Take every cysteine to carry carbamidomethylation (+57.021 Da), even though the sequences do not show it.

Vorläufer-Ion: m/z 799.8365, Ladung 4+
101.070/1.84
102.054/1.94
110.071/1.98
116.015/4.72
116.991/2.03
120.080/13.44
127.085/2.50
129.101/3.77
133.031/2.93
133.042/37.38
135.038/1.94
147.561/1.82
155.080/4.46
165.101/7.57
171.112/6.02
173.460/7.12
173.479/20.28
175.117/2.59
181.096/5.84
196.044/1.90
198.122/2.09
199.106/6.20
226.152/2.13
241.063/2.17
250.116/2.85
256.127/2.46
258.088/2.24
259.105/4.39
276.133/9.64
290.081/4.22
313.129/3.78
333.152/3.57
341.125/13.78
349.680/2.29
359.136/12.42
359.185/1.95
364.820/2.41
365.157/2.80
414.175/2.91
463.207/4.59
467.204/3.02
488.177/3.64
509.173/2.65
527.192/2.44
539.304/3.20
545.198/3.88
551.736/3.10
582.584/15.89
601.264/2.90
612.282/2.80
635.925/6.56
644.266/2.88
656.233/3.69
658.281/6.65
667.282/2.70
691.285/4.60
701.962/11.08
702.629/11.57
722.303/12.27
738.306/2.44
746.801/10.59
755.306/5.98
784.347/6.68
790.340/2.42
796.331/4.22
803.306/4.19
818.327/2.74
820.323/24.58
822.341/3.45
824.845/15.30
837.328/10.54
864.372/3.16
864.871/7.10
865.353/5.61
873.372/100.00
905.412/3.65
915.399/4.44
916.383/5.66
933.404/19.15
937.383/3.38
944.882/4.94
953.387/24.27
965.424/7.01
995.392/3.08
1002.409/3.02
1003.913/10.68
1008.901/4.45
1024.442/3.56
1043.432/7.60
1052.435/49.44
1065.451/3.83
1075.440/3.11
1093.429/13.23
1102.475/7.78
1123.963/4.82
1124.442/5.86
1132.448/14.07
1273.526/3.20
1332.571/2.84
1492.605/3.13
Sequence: FQGPTCEICPTCPGVCTEHKDCVQCR (99%)
Formula: C128H202N40O44S6
Precursor error: +1.4 ppm
Intensity explained: 78%
Bond coverage: 19 of 25
Peak labels: 175.117 y1, 463.207 y3, 722.303 y5, 837.328 y6, 965.424 y7, 1102.475 y8, 551.736 y8++, 1332.571 y10, 1492.605 y11, 746.801 y11++, 796.331 y12++, 824.845 y13++, 873.372 y14++, 582.584 y14+++, 953.387 y15++, 635.925 y15+++, 1003.913 y16++, 1052.435 y17++, 701.962 y17+++, 1132.448 y18++, 755.306 y18+++, 276.133 b2, 333.152 b3, 691.285 b6, 820.323 b7, 933.404 b8, 1093.429 b9, 658.281 y10-NH3++, 864.372 y14-H2O++, 864.871 y14-NH3++, 944.882 y15-NH3++, 995.392 y16-NH3++, 1043.432 y17-H2O++, 259.105 b2-NH3, 803.306 b7-NH3, 915.399 b8-H2O, 916.383 b8-NH3, 1075.440 b9-H2O, 1273.526 b11-H2O, 905.412 a8, 127.085 internal-GP-CO, 155.080 internal-GP, 171.112 internal-PT-CO, 181.096 internal-PT-H2O, 199.106 internal-PT, 256.127 internal-GPT, 258.088 internal-CP, 341.125 internal-PTC-H2O, 359.136 internal-PTC, 414.175 internal-CPGV, 488.177 internal-PTCE, 601.264 internal-PTCEI, 644.266 internal-PGVCTE, 101.070 Imm-Q, 102.054 Imm-E, 110.071 Imm-H, 120.080 Imm-F, 133.042 Imm-C(cam)

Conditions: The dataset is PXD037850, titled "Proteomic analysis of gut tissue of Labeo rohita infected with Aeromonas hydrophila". Sample: Labeo rohita. Sample details: material: intestine tissue; treatment: vehicle (PBS injection); time: 48 hours post infection. Proteolytic enzyme: trypsin. Instrument: Orbitrap Fusion, HCD.